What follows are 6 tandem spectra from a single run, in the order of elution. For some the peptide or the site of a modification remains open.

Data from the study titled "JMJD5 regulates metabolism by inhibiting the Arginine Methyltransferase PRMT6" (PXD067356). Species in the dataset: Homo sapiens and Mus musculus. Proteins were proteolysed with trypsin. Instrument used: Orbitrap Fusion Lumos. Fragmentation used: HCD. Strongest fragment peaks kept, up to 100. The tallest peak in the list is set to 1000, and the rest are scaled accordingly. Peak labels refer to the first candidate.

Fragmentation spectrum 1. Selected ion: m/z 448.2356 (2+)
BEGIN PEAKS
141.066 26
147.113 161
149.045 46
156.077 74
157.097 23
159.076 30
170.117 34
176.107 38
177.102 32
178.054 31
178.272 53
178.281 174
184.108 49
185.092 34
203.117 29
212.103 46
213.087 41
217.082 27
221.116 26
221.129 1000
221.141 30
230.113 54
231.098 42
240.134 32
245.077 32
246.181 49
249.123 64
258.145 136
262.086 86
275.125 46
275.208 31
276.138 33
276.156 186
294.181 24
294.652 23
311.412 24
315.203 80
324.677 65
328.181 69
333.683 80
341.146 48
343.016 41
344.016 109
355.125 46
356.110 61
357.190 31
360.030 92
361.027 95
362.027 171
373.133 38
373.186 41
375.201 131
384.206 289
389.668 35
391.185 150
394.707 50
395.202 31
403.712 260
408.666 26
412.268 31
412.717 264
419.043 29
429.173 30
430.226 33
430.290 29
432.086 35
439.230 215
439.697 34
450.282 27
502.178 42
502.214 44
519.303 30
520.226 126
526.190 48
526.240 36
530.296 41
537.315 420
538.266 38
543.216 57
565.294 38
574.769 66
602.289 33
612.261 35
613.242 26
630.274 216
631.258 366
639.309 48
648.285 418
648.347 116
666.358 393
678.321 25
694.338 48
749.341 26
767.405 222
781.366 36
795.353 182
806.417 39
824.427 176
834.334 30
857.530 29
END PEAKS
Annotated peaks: 147.113 y(1) | 294.181 y(2) | 450.282 y(3) | 537.315 y(4) | 666.358 y(5) | 333.683 y(5)++ | 767.405 y(6) | 384.206 y(6)++ | 824.427 y(7) | 412.717 y(7)++ | 230.113 b(3) | 602.289 b(6) | 519.303 y(4)-H2O | 648.347 y(5)-H2O | 324.677 y(5)-H2O++ | 375.201 y(6)-H2O++ | 806.417 y(7)-H2O | 403.712 y(7)-H2O++ | 212.103 b(3)-H2O | 341.146 b(4)-H2O | 439.230 prec-H2O++ | 373.186 ESR internal
Candidate: AGTESRFK
Est. probability: 0.99
Elemental formula: C38H62N12O13 | Mass error: +0.8 ppm | Share of listed intensity explained: 34%

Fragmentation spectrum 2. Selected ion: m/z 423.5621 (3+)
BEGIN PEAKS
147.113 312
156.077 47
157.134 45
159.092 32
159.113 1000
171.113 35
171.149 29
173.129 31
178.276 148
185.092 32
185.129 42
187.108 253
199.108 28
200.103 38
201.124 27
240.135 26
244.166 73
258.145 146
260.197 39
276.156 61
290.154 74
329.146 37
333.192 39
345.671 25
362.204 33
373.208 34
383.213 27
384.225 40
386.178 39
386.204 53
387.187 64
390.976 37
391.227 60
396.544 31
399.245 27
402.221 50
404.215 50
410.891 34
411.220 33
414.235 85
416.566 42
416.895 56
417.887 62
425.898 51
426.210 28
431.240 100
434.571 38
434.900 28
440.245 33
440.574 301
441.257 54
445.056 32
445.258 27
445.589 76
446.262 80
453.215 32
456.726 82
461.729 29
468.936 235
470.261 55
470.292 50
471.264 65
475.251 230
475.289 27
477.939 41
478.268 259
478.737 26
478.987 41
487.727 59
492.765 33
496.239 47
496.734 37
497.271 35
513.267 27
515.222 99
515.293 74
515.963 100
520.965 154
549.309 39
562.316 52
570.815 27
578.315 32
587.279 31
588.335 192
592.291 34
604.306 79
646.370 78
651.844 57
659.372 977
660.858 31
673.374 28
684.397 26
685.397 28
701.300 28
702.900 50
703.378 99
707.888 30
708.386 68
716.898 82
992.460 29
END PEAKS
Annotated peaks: 147.113 y(1) | 260.197 y(2) | 475.289 y(5) | 562.316 y(6) | 492.765 y(9)++ | 549.309 y(10)++ | 441.257 b(3) | 578.315 b(4) | 426.210 b(7)++ | 461.729 b(8)++ | 201.124 y(4)-NH3++ | 345.671 b(5)-NH3++ | 453.215 b(8)-NH3++ | 992.460 b(9)-NH3 | 496.239 b(9)-H2O++ | 496.734 b(9)-NH3++ | 417.887 prec-NH3+++
Candidate: [Carbamyl]-QIRHESGASIK
Est. probability: 0.35
Competing matches: something else 0.65

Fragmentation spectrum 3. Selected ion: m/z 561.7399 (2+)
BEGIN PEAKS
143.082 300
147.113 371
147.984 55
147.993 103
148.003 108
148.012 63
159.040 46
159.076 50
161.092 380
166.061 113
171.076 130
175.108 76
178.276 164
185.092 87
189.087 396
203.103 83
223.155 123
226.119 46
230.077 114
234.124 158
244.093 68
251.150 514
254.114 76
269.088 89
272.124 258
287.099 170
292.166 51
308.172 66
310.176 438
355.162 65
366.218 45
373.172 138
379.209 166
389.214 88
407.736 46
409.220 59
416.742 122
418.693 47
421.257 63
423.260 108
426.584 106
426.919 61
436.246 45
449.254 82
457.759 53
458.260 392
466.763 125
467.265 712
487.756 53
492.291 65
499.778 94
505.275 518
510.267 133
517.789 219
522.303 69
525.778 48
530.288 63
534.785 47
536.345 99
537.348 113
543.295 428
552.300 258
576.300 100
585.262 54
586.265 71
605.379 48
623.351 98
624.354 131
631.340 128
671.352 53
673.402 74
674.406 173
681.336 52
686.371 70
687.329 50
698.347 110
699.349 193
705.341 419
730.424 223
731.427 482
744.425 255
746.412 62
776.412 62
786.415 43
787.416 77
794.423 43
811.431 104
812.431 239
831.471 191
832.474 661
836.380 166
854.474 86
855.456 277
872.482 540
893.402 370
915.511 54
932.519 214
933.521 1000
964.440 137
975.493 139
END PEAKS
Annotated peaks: 147.113 y(1) | 576.300 y(5) | 705.341 y(6) | 836.380 y(7) | 418.693 y(7)++ | 893.402 y(8) | 964.440 y(9) | 159.040 b(1) | 230.077 b(2) | 287.099 b(3) | 687.329 y(6)-H2O | 269.088 b(3)-H2O
Candidate: [Carbamyl]-DAGMENESVK
Est. probability: 0.35
Competing matches: something else 0.65

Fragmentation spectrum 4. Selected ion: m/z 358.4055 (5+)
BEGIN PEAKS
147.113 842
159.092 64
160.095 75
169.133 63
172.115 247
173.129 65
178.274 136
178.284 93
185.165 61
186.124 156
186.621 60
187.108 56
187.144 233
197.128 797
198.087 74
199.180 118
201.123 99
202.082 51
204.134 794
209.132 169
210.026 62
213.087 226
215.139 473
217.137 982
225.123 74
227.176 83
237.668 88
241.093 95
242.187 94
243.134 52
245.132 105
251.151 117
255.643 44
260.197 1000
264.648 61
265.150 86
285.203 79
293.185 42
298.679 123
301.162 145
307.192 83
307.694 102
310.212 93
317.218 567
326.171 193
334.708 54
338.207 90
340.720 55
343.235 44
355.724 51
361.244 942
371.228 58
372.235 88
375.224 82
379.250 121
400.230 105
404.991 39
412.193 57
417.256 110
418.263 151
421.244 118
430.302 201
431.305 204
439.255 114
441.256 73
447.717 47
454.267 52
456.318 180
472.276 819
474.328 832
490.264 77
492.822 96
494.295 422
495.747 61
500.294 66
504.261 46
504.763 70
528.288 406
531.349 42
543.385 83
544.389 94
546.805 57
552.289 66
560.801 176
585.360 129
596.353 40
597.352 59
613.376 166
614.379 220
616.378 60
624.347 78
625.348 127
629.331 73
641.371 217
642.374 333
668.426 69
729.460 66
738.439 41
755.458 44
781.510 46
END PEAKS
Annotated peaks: 147.113 y(1) | 260.197 y(2) | 418.263 y(4) | 531.349 y(5) | 334.708 y(6)++ | 447.717 b(7)++ | 504.261 b(8)++ | 560.801 b(9)++ | 629.331 b(10)++ | 242.187 y(2)-H2O | 201.123 y(4)-NH3++ | 495.747 b(8)-NH3++ | 552.289 b(9)-NH3++
Candidate: [Carbamyl]-RNHRGETLLHIASIK
Est. probability: 0.45
Competing matches: something else 0.55

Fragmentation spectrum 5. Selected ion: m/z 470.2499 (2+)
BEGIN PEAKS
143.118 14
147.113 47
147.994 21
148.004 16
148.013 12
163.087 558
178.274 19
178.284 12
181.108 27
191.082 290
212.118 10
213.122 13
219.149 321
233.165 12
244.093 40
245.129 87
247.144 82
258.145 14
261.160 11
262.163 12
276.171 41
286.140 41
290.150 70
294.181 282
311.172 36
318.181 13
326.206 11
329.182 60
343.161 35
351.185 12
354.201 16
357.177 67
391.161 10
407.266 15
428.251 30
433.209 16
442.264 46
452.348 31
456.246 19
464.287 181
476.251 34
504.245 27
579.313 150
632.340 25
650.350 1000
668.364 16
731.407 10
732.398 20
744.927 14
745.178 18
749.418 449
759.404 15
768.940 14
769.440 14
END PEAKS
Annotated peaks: 147.113 y(1) | 294.181 y(2) | 407.266 y(3) | 464.287 y(4) | 579.313 y(5) | 650.350 y(6) | 749.418 y(7) | 191.082 b(1) | 290.150 b(2) | 276.171 y(2)-H2O | 632.340 y(6)-H2O | 731.407 y(7)-H2O | 732.398 y(7)-NH3 | 163.087 a(1) | 233.165 IF-CO internal | 244.093 ADG internal | 261.160 IF internal | 286.140 VAD internal | 318.181 GIF internal | 343.161 VADG internal | 357.177 ADGI internal | 433.209 DGIF internal
Candidate: [Carbamyl]-FVADGIFK
Est. probability: 0.90
Elemental formula: C45H66N10O12 | Mass error: -1.0 ppm | Share of listed intensity explained: 76%

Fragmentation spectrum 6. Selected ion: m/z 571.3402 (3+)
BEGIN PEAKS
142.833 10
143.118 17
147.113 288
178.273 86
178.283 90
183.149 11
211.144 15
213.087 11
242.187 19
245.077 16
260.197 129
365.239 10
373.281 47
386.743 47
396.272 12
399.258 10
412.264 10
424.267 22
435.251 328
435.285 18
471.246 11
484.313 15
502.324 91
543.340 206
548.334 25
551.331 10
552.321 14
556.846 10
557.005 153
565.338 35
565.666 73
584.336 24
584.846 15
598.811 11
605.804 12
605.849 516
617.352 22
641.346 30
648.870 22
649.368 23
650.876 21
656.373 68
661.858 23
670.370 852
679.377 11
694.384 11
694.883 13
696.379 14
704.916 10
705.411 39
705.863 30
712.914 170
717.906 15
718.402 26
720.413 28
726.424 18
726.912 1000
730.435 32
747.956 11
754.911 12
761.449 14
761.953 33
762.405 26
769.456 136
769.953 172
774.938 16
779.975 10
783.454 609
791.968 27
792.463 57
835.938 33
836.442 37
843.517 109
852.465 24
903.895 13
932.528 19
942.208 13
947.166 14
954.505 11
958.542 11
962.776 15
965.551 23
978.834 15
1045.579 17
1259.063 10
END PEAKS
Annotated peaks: 147.113 y(1) | 260.197 y(2) | 373.281 y(3) | 502.324 y(4) | 617.352 y(5) | 730.435 y(6) | 843.517 y(7) | 958.542 y(8) | 1045.579 y(9) | 650.876 y(11)++ | 412.264 b(3) | 435.251 b(7)++ | 548.334 b(9)++ | 605.849 b(10)++ | 670.370 b(11)++ | 726.912 b(12)++ | 783.454 b(13)++ | 242.187 y(2)-H2O | 484.313 y(4)-H2O | 720.413 y(12)-NH3++ | 769.456 y(13)-H2O++ | 769.953 y(13)-NH3++ | 852.465 b(7)-NH3 | 965.551 b(8)-NH3 | 661.858 b(11)-NH3++ | 717.906 b(12)-H2O++ | 718.402 b(12)-NH3++ | 774.938 b(13)-NH3++ | 565.338 prec-H2O+++ | 565.666 prec-NH3+++ | 245.077 DE internal | 471.246 LLDE internal
Candidate: [Carbamyl]-IVRVRSDLLDELIK
Est. probability: 0.75
Competing matches: something else 0.25